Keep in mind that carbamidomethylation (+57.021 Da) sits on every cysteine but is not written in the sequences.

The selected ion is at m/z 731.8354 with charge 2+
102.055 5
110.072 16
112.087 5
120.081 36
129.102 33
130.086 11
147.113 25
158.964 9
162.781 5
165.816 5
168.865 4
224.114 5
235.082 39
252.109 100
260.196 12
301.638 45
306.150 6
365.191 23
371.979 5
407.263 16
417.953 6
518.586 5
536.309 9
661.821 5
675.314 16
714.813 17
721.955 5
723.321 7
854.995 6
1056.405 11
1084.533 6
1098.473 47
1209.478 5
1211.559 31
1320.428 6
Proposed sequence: NHIDECSAEFLK
Certainty: low, 50%
Other contenders: NHIDECSAEFIK [low, 50%]
Fragment ions (best match):
102.055 Imm-E
110.072 Imm-H
120.081 Imm-F
129.102 y1-18
130.086 y1-17
147.113 y1
224.114 a2
235.082 b2-17
252.109 b2
260.196 y2
365.191 b3
407.263 y3
536.309 y4
723.321 precursor-17^2
1056.405 b9
1098.473 y9
1211.559 y10

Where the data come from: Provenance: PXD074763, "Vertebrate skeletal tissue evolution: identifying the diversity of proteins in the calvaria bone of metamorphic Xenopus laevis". The specimen is from Xenopus laevis. The sample: material: calvaria bone (frontoparietal); time: stage NF60 (metamorphic tadpole). The peptides result from digestion with trypsin. The instrument used was Q Exactive HF-X. Peaks come from MaxQuant's processed lists, in which most multiply charged fragments are given as 1+.